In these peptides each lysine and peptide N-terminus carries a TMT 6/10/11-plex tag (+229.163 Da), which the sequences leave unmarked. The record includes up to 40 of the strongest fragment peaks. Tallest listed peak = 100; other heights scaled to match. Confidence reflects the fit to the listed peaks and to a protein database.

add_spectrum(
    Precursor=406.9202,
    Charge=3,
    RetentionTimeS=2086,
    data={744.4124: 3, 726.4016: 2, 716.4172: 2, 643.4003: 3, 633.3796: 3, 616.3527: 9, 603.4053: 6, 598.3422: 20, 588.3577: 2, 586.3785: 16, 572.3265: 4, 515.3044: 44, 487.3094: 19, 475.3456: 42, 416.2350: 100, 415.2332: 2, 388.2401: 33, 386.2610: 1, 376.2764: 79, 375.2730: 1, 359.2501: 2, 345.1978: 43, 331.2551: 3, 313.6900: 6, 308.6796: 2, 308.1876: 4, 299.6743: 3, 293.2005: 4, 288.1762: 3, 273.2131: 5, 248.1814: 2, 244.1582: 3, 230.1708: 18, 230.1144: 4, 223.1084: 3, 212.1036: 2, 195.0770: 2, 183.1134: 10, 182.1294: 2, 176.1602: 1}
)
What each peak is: 376.2764 = y(1) | 475.3456 = y(2) | 603.4053 = y(3) | 345.1978 = b(1) | 416.2350 = b(2) | 515.3044 = b(3) | 616.3527 = b(4) | 744.4124 = b(5) | 359.2501 = y(1)-NH3 | 586.3785 = y(3)-NH3 | 598.3422 = b(4)-H2O | 726.4016 = b(5)-H2O | 388.2401 = a(2) | 487.3094 = a(3) | 588.3577 = a(4) | 716.4172 = a(5) | 212.1036 = internal-TQ-H2O | 230.1144 = internal-TQ | 230.1708 = whole tag
Candidate: DAVTQVK
Confidence: almost certain
PTMs: only the fixed ones; Molecular formula: C48[13C]8H97N11[15N]2O16; Cleavages seen: 6 of 6; Observed mass: 1217.739 Da

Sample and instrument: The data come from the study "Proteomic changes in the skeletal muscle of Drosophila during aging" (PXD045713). The sample under study is from Drosophila melanogaster. Sample conditions: run type: fraction series; strain: w1118; material: thorax (skeletal muscle), male; mixed conditions: age 1 week and 8 weeks; fraction: 13. Protein cleavage by trypsin. Note that the data were acquired on Orbitrap Fusion with HCD fragmentation.